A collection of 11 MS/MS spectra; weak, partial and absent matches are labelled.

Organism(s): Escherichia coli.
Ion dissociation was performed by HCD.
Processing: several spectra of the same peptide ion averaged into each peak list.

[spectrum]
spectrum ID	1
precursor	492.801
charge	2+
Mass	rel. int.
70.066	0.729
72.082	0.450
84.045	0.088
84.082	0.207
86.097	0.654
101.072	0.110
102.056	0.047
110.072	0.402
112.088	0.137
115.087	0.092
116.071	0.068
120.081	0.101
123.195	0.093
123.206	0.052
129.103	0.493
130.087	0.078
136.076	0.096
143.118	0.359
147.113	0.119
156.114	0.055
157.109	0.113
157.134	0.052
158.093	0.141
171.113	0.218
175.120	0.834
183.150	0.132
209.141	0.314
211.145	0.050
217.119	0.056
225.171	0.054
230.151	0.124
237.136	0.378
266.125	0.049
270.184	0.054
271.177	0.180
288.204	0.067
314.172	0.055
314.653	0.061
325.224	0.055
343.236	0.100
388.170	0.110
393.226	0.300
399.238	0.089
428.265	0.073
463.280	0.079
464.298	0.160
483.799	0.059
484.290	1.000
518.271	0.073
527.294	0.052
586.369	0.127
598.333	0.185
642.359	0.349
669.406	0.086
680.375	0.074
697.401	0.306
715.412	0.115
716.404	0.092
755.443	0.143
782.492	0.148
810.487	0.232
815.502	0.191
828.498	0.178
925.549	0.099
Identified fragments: 175.120 (y1 +R), 288.204 (y2 +L), 586.369 (y5 +QAV), 715.412 (y6 +E), 828.498 (y7 +L), 399.238 (b3 +RLE), 527.294 (b4 +Q), 598.333 (b5 +A), 697.401 (b6 +V), 810.487 (b7 +L), 157.109 (y1-H2O), 158.093 (y1-NH3), 271.177 (y2-NH3), 680.375 (b6-NH3), 669.406 (a6), 782.492 (a7), 483.799 (precursor-H2O 2+), 484.290 (precursor-NH3 2+), 143.118 (AV-CO internal), 171.113 (AV internal), 72.082 (immonium V), 84.045 (immonium E-H2O), 86.097 (immonium L/I), 101.072 (immonium Q), 102.056 (immonium E), 112.088 (immonium R-NH3), 716.404 (y6 iso1)
Sequence: RLEQAVLR
Est. probability: 99%
Other contenders: none
Chemical formula: C42H77N15O12

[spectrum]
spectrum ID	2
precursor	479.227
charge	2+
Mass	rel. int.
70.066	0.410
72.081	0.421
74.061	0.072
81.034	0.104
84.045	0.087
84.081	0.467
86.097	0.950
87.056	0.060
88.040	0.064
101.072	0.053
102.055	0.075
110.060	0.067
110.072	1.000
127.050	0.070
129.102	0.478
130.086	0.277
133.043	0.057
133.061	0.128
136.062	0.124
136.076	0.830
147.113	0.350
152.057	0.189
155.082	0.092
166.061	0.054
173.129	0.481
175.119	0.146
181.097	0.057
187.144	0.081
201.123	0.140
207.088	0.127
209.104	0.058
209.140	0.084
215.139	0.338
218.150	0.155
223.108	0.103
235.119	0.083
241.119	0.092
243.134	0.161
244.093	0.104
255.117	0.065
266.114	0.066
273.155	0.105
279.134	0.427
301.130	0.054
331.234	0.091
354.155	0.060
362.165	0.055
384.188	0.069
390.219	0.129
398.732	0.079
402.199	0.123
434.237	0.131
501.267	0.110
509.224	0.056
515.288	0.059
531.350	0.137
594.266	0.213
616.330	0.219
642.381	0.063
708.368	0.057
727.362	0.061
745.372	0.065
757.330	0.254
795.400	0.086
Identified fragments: 175.119 (y1 +R), 434.237 (y4 +ATS), 594.266 (y5 +C(cam)), 757.330 (y6 +Y), 201.123 (b2 +SL), 173.129 (a2), 74.061 (immonium T), 86.097 (immonium L/I), 133.043 (immonium C(cam)), 136.076 (immonium Y)
Sequence: SLYC(cam)ATSR
Est. probability: 99%
Other contenders: none
Chemical formula: C39H64N12O14S

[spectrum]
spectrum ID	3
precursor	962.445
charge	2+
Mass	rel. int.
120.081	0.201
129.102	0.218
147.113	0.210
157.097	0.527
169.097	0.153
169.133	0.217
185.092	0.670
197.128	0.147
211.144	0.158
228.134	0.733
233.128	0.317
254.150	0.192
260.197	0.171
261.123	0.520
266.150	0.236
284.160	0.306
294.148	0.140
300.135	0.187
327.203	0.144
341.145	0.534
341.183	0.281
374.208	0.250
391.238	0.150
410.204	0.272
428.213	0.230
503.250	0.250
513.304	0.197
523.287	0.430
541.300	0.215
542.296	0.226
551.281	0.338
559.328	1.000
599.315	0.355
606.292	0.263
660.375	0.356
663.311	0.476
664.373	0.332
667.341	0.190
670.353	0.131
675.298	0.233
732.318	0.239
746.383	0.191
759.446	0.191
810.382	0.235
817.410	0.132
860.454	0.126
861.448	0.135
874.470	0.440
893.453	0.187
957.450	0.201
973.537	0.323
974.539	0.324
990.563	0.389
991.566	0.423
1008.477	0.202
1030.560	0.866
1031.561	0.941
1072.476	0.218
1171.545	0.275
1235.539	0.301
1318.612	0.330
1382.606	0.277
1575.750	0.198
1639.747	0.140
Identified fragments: 147.113 (y1 +K), 294.148 (y2 +M(ox)), 185.092 (b2 +SP), 284.160 (b3 +V), 341.183 (b4 +G), 428.213 (b5 +S), 541.300 (b6 +L), 129.102 (y1-H2O), 266.150 (b3-H2O), 410.204 (b5-H2O), 523.287 (b6-H2O), 670.353 (b7-H2O), 157.097 (a2), 513.304 (a6), 120.081 (immonium F)
Sequence: SPVGSLFYDFFGPN(deam)TM(ox)K
Est. probability: 90%
Other contenders: none
Chemical formula: C90H126N18O27S

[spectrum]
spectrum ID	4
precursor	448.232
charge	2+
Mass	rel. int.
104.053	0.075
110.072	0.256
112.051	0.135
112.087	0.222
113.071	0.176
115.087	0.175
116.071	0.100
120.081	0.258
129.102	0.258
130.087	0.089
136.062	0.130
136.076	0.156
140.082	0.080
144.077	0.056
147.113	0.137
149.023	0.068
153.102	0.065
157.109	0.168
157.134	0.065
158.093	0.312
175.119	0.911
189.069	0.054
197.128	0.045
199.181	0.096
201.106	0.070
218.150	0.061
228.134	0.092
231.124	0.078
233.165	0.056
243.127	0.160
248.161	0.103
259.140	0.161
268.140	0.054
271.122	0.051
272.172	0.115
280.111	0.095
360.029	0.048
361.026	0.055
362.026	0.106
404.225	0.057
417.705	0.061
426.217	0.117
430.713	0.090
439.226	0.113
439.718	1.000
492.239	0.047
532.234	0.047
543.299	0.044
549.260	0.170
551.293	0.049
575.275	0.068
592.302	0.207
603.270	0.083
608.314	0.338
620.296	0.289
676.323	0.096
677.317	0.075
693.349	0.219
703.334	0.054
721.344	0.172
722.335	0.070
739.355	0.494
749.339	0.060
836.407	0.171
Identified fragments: 175.119 (y1 +R), 404.225 (y4 +GAT), 551.293 (y5 +F), 608.314 (y6 +G), 739.355 (y7 +M), 492.239 (b4), 549.260 (b5 +G), 620.296 (b6 +A), 721.344 (b7 +T), 157.109 (y1-H2O), 158.093 (y1-NH3), 259.140 (y2-NH3), 722.335 (y7-NH3), 271.122 (b2-NH3), 532.234 (b5-NH3), 603.270 (b6-NH3), 703.334 (b7-H2O), 592.302 (a6), 693.349 (a7), 439.226 (precursor-H2O 2+), 439.718 (precursor-NH3 2+), 189.069 (MG internal), 104.053 (immonium M), 112.087 (immonium R-NH3), 120.081 (immonium F)
Sequence: RMGFGATR
Est. probability: 99%
Other contenders: none
Chemical formula: C37H62N14O10S

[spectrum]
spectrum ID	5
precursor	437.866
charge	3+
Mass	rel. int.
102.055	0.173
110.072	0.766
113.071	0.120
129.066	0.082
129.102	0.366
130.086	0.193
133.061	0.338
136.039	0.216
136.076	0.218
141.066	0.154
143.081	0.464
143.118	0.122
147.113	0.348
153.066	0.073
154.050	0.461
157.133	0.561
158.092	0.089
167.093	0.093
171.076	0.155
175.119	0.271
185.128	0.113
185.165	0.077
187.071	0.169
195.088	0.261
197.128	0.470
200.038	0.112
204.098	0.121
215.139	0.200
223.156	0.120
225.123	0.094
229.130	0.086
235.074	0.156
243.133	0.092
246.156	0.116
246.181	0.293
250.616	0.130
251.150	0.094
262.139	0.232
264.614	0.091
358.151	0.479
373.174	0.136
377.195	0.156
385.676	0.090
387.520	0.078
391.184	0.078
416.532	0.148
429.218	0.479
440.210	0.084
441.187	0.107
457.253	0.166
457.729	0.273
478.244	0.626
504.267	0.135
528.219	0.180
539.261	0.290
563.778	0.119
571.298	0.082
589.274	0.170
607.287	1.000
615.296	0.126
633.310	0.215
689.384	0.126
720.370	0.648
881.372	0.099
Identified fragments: 175.119 (y1 +R), 246.156 (y2 +A), 377.195 (y3 +M), 478.244 (y4 +T), 607.287 (y5 +E), 720.370 (y6 +I), 429.218 (y7 2+ +H), 457.729 (y8 2+ +G), 539.261 (y9 2+ +Y), 235.074 (b2 +SM(ox)), 158.092 (y1-NH3), 229.130 (y2-NH3), 589.274 (y5-H2O), 171.076 (b2-CH4SO), 528.219 (b5-CH4SO), 416.532 (precursor-CH4SO 3+), 358.151 (YGH internal), 102.055 (immonium E), 110.072 (immonium H), 136.076 (immonium Y)
Sequence: SM(ox)YGHIETMAR
Est. probability: 99%
Other contenders: none
Chemical formula: C54H86N16O18S2

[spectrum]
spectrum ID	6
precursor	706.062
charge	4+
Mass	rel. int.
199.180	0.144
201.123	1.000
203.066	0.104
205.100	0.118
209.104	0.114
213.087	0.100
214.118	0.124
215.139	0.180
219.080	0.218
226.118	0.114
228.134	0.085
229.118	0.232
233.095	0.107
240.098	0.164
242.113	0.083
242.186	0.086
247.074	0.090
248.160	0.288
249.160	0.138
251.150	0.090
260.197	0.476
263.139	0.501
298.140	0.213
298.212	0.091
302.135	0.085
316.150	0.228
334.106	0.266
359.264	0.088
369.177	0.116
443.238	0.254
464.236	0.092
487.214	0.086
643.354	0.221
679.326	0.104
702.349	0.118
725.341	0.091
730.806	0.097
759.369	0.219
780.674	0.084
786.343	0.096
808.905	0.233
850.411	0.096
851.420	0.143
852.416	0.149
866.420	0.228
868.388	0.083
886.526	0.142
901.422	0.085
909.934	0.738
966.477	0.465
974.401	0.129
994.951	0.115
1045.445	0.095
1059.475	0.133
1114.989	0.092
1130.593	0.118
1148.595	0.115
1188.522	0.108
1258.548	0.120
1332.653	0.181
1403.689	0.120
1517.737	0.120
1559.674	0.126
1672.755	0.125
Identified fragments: 248.160 (y2 +TK), 464.236 (y4 +SE), 679.326 (y6 +TN), 725.341 (y12 2+), 850.411 (y14 2+ +HL), 994.951 (y16 2+ +C(cam)E), 1059.475 (y17 2+ +E), 868.388 (y21 3+), 219.080 (b2 +SM), 334.106 (b3 +D), 1114.989 (y18-NH3 2+)
Sequence: SMDLEQEC(cam)EHLREELNETNSETK
Est. probability: 90%
Other contenders: none
Chemical formula: C112H181N33O48S2

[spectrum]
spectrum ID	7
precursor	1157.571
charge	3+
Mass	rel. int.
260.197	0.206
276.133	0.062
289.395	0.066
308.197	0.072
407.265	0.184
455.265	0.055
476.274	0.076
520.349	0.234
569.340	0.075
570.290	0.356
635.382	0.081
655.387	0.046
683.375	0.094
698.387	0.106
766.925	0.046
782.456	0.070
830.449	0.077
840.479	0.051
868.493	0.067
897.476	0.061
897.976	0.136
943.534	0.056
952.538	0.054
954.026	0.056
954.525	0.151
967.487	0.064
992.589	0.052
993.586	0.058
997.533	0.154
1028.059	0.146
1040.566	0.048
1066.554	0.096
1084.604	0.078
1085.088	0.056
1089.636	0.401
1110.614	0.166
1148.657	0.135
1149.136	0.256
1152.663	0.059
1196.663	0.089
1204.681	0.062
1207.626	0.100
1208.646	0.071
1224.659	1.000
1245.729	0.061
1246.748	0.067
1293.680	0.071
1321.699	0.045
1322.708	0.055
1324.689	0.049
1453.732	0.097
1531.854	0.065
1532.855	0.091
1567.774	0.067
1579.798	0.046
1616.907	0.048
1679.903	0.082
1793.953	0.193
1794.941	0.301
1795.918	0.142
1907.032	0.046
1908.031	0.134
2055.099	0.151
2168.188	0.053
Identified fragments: 569.340 (b5), 698.387 (b6 +E), 868.493 (b8 +GI), 997.533 (b9 +E), 1110.614 (b10 +L), 1224.659 (b11 +N), 1321.699 (b12 +P), 1531.854 (b14 +PL), 1793.953 (b16 +FD), 897.476 (b16 2+), 1907.032 (b17 +L), 954.026 (b17 2+), 1207.626 (b11-NH3), 1196.663 (b21-H2O 2+), 308.197 (PPL internal), 455.265 (PPLF internal), 570.290 (PPLFD internal), 683.375 (PPLFDL internal), 1208.646 (b11-NH3 iso1), 1322.708 (b12 iso1), 1532.855 (b14 iso1), 1794.941 (b16 iso1), 1795.918 (b16 iso2)
Sequence: RLGIEEGIELNPPLFDLFLKN(deam)DAM(ox)HDPM(ox)VN
Est. probability: 45%
Other contenders: RLGIEEGIELN(deam)PPLFDLFLKNDAM(ox)HDPM(ox)VN 35%; RLGIEEGIELNPPLFDLFLKNDAM(ox)HDPM(ox)VN(deam) 10%
Same sequence; the site is what is uncertain.

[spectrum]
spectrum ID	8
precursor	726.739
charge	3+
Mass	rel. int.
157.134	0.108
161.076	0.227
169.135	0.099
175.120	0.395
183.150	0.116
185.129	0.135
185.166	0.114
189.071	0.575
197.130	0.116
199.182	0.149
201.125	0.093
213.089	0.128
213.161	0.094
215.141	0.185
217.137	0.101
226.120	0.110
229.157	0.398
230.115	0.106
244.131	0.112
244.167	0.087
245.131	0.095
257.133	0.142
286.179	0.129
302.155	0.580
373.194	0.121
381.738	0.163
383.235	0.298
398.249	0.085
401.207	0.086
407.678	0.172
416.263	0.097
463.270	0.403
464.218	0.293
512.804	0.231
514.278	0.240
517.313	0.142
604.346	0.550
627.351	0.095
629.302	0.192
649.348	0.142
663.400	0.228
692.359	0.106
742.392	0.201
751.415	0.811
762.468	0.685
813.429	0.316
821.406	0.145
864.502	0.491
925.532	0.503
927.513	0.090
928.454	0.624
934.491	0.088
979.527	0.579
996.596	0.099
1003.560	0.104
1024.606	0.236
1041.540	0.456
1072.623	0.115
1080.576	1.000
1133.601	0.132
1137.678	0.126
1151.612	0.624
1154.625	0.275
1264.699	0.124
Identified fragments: 175.120 (y1 +R), 514.278 (y4 +TTH), 629.302 (y5 +D), 742.392 (y6 +I), 813.429 (y7 +A), 928.454 (y8 +D), 1041.540 (y9 +I), 1154.625 (y10 +L), 627.351 (y11 2+ +V), 663.400 (b6), 762.468 (b7 +V), 381.738 (b7 2+), 925.532 (b8 +Y), 463.270 (b8 2+), 1024.606 (b9 +V), 512.804 (b9 2+), 1137.678 (b10 +L), 996.596 (a9), 401.207 (AIDT internal)
Sequence: RQLPPAVYVLIDAIDTTHR
Est. probability: 99%
Other contenders: none
Chemical formula: C98H160N28O28

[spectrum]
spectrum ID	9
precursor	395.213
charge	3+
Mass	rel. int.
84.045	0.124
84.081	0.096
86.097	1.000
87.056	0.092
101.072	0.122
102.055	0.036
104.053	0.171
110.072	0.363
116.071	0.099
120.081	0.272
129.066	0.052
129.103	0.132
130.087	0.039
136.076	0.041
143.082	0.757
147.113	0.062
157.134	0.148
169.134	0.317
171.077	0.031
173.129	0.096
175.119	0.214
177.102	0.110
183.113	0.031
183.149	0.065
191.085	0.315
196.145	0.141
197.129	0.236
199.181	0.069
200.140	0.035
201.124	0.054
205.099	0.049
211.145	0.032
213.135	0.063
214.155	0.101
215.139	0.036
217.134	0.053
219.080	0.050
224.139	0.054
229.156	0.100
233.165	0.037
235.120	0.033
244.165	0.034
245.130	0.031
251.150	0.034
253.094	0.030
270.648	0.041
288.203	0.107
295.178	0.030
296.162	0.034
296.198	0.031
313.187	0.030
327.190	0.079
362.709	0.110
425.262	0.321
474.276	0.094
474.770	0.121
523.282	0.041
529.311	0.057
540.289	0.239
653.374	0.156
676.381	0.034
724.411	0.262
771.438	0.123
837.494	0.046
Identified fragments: 175.119 (y1 +R), 288.203 (y2 +L), 425.262 (y3 +H), 213.135 (y3 2+), 540.289 (y4 +D), 270.648 (y4 2+), 653.374 (y5 +L), 327.190 (y5 2+), 724.411 (y6 +A), 362.709 (y6 2+), 837.494 (y7 +L), 219.080 (b2 +SM), 474.276 (y8-H2O 2+), 474.770 (y8-NH3 2+), 191.085 (a2), 251.150 (HL internal), 253.094 (DH internal), 313.187 (QLA internal), 84.045 (immonium Q-NH3), 86.097 (immonium L/I), 101.072 (immonium Q), 104.053 (immonium M), 110.072 (immonium H)
Sequence: SMQLALDHLR
Est. probability: 99%
Other contenders: none
Chemical formula: C50H86N16O15S

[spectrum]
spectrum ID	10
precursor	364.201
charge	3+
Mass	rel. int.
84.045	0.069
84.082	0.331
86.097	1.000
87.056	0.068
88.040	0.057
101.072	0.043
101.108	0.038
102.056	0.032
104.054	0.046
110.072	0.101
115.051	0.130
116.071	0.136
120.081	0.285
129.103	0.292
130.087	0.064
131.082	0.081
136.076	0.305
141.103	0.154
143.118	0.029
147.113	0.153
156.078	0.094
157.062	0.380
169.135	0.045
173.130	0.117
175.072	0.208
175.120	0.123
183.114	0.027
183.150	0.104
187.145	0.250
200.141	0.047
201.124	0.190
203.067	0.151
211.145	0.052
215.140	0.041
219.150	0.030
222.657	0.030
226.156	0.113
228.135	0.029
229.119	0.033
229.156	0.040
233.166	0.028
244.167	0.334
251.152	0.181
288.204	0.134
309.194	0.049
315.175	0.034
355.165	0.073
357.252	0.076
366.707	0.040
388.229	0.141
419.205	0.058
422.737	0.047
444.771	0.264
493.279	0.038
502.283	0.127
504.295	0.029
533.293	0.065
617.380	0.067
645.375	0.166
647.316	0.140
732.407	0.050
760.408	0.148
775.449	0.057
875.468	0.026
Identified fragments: 147.113 (y1 +K), 244.167 (y2 +P), 357.252 (y3 +L), 775.449 (y6 +FRD), 388.229 (y6 2+), 444.771 (y7 2+ +L), 502.283 (y8 2+ +D), 203.067 (b2 +SD), 129.103 (y1-H2O), 130.087 (y1-NH3), 226.156 (y2-H2O), 493.279 (y8-H2O 2+), 175.072 (a2), 419.205 (FRD internal), 84.082 (immonium K-NH3), 86.097 (immonium L/I), 88.040 (immonium D), 101.108 (immonium K), 120.081 (immonium F)
Sequence: SDLFRDLPK
Est. probability: 99%
Other contenders: none
Chemical formula: C49H79N13O15

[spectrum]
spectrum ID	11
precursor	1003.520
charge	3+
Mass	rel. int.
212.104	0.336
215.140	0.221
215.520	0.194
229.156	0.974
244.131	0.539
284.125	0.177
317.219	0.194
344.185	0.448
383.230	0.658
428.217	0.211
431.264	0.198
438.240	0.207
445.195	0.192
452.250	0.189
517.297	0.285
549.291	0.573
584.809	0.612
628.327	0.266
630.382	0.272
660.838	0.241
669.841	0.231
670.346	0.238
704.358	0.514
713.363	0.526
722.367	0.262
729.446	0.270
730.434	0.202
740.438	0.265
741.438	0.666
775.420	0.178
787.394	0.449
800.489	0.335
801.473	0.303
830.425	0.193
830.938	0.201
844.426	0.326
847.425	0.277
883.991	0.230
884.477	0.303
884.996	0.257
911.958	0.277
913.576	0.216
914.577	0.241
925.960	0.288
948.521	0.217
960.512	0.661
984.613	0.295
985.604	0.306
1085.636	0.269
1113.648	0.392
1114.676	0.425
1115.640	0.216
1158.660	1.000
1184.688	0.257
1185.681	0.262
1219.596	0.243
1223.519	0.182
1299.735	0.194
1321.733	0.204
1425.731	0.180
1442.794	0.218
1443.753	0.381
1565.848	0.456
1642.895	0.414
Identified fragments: 431.264 (y4), 948.521 (y9), 1158.660 (y11 +PL), 1321.733 (y12 +Y), 1565.848 (y14 +PF), 847.425 (b7), 960.512 (b8 +L), 549.291 (b9 2+ +H), 584.809 (b10 2+ +A), 628.327 (b11 2+ +S), 722.367 (b13 2+ +TS), 844.426 (b15 2+ +PF), 925.960 (b16 2+ +Y), 669.841 (b12-H2O 2+), 670.346 (b12-H2O 2+ iso1)
Sequence: RLNNAFMLHASTSPFYPLFAALDVNAK
Est. probability: 90%
Other contenders: none
Chemical formula: C139H210N36O37S